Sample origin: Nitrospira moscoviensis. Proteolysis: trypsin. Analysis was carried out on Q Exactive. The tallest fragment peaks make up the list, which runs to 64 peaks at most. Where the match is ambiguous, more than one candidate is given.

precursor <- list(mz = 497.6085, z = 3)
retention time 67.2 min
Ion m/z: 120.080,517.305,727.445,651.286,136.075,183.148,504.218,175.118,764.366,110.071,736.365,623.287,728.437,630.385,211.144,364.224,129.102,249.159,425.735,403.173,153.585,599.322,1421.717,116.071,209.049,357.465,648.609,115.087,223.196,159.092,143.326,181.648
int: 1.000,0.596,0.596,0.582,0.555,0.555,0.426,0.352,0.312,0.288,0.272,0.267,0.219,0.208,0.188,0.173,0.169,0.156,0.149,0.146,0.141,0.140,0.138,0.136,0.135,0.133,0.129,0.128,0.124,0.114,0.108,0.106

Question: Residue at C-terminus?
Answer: Arginine [R].

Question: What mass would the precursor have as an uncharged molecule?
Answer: Multiplying (m/z − 1.00728) by 3 gives a neutral mass of 1489.804 Da.

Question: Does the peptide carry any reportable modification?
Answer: None to report.

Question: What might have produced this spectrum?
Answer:
* RMDTFLPIGTALR	0.99

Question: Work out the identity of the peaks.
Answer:
y1: 175.12
y5: 517.31
y6: 630.39
y7: 727.45
y7^2: 364.22
b3: 403.17
b4: 504.22
b5: 651.29
b6: 764.37
a5: 623.29
internal-LP-CO: 183.15
internal-LP: 211.14
F immonium: 120.08

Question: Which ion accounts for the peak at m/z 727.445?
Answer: What appears at m/z 727.445 is y7, namely the last 7 residues (PIGTALR), charge 1+.

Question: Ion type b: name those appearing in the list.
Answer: b3, b4, b5 and b6.